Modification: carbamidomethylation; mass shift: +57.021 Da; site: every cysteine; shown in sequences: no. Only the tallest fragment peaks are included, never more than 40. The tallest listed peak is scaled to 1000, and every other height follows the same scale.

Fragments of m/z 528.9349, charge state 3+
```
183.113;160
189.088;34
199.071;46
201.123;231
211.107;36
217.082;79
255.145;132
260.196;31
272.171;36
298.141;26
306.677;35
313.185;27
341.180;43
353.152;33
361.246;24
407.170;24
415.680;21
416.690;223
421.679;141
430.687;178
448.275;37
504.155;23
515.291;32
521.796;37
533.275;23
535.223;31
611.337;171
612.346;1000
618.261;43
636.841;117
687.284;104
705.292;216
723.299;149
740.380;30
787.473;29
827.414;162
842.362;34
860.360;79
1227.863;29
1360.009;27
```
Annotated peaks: 272.171 is y2; 515.291 is y5; 612.346 is y6; 306.677 is y6^2; 407.170 is b4; 535.223 is b5; 723.299 is b7; 860.360 is b8; 430.687 is b8^2; 255.145 is y2-NH3; 618.261 is b6-H2O; 705.292 is b7-H2O; 353.152 is b7-H2O^2; 842.362 is b8-H2O; 421.679 is b8-H2O^2; 189.088 is int(TS); 341.180 is int(PSGV)
Hits: {"(+26.02)-HGGEQTSHIPSGVPR": 0.85}
Modified residues: an acetaldehyde adduct on the N-terminus
Calculated monoisotopic mass: 1583.7805 Da
Mass error: +1.5 ppm
Intensity explained: 57%
Cleavages seen: 7 of 14
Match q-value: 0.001
Precursor neutral mass: 1583.783 Da
Order not fixed by the main ion series: H1-E4, T6-S7, S11-V13, P14-R15

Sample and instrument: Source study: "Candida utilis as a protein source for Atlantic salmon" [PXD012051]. The biological source of the sample is Salmo salar. Recorded for this sample: material: blood plasma. Enzyme used for proteolysis: trypsin. Measured on Q Exactive.